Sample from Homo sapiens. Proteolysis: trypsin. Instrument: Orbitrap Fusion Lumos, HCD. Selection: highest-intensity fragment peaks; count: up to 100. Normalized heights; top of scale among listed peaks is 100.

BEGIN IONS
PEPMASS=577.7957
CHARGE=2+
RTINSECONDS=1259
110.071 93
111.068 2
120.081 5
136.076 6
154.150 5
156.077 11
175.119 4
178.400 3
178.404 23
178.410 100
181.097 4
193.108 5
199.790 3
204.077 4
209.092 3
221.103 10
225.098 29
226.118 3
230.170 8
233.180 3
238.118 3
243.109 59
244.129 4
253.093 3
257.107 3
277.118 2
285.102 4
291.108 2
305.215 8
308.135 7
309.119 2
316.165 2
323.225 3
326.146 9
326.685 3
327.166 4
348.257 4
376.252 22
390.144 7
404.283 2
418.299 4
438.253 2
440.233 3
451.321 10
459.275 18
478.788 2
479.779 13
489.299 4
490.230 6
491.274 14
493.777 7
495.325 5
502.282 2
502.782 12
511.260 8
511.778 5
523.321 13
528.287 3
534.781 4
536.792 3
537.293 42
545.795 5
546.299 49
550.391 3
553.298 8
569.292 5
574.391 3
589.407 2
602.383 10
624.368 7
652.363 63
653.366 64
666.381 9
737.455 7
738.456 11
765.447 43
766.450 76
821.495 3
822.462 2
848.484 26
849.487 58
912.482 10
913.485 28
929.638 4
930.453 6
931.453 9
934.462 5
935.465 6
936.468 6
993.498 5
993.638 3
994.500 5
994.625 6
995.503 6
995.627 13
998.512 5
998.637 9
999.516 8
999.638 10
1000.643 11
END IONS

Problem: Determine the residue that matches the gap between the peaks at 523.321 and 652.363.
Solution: Gap 129.042: glutamate (E), residue mass 129.043.

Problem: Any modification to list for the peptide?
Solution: Yes, it carries a TMTpro tag on the N-terminus and oxidation on M5.

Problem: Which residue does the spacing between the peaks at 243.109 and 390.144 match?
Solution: The gap equals 147.035 and corresponds to methionine (M) with oxidation, which has a residue mass of 147.035.

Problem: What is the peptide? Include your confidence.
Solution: (tmtpro)-AFELM(ox)HS
Confidence: probable

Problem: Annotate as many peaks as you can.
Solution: 110.07 is imm. H; 120.08 is imm. F; 225.10 is y2-H2O+; 243.11 is y2+; 305.22 is tag ion; 326.15 is y3-CH4SO+; 348.26 is a1+; 376.25 is b1+; 390.14 is y3+; 495.33 is a2+; 523.32 is b2+; 545.80 is precursor-CH4SO++; 624.37 is a3+; 652.36 is b3+; 737.46 is a4+; 765.45 is b4+; 848.48 is b5-CH4SO+; 912.48 is b5+

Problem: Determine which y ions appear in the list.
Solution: y2 and y3.

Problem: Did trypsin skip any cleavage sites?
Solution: None present.

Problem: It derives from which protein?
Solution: Alcohol dehydrogenase class-3 (ADH5, P11766), residues 358 to 364.

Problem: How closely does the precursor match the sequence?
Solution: Error +0.5 ppm vs. calculated m/z 577.7954.